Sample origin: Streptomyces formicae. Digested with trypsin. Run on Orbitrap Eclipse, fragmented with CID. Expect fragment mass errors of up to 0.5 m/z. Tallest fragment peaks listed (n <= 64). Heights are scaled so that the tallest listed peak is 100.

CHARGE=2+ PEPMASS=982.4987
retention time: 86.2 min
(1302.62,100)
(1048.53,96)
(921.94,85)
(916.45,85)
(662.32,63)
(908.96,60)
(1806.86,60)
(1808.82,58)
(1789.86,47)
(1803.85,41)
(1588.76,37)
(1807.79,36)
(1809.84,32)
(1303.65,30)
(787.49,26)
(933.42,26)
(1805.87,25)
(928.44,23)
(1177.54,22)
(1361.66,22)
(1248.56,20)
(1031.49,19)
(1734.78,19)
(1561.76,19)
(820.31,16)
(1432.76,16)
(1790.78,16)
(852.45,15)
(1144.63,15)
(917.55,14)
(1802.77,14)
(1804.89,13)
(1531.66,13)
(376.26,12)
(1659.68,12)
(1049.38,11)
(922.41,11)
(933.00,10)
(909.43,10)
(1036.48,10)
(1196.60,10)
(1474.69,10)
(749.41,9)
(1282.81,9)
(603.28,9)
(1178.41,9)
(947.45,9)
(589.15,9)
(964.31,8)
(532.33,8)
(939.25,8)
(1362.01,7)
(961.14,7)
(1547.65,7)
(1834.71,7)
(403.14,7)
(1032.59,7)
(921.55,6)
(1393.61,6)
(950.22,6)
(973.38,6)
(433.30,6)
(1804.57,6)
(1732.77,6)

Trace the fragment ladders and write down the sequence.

With a charge of 2+, the precursor at m/z 982.4987 amounts to 1962.983 Da as a neutral molecule.

y series, C-terminal end first, starting from the mass of water plus a proton (19.018):
y ion 403.14: +384.12 = unidentified residues
y ion 532.33: +129.19 = E
y ion 603.28: +70.95 = A
y ion 787.49: +184.21 = a gap, perhaps A + L/I, or P + S
y ion 916.45: +128.96 = E
y ion 1031.49: +115.04 = D
y ion 1144.63: +113.14 = L/I
y ion 1302.62: +157.99 = a gap, perhaps A + S, or G + T
y ion 1474.69: +172.07 = a gap, perhaps A + T, or D + G
y ion 1531.66: +56.97 = G
y ion 1588.76: +57.10 = G
What is left from the last y ion to MH+: 375.23 = A with the terminal +304.21

In the b series, reading runs from the N-terminus and begins at a proton (1.007):
b1 376.26: +375.25 = A with the terminal +304.21
b2 433.30: +57.04 = G
b ion 662.32: +229.02 = a gap, perhaps D + N, or Q + T
b ion 749.41: +87.09 = S
b ion 820.31: +70.90 = A
b ion 933.42: +113.11 = L/I
b ion 1048.53: +115.11 = D
b ion 1177.54: +129.01 = E
b ion 1248.56: +71.02 = A
b ion 1361.66: +113.10 = L/I
b ion 1432.76: +71.10 = A
b ion 1561.76: +129.00 = E
b ion 1789.86: +228.10 = a gap, perhaps D + L/I, or E + V, or M + P, or N + N
From the last b ion up to MH+ less water: 156.12 = R

From these steps alone: (tmtpro)-AGG[gap 172.07]SALDEALAE[gap 228.10]R. L is written for L/I.

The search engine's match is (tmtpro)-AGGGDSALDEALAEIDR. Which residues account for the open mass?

GD weighs 172.048, for the gap of 172.07.
ID weighs 228.111, for the gap of 228.10.
Its calculated mass is 1962.982 Da, and the precursor gives 1962.983.

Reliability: 99%
Fragment annotation: 376.26: b_1, 403.14: y_3, 433.30: b_2, 532.33: y_4, 603.28: y_5, 662.32: b_5, 749.41: b_6, 787.49: y_7, 820.31: b_7, 916.45: y_8, 917.55: y_8 isotope, 933.42: b_8, 973.38: precursor-H2O++, 1031.49: y_9, 1032.59: y_9 isotope, 1048.53: b_9, 1049.38: b_9 isotope, 1144.63: y_10, 1177.54: b_10, 1178.41: b_10 isotope, 1248.56: b_11, 1302.62: y_12, 1303.65: y_12 isotope, 1361.66: b_12, 1432.76: b_13, 1474.69: y_14, 1531.66: y_15, 1561.76: b_14, 1588.76: y_16, 1789.86: b_16, 1790.78: b_16 isotope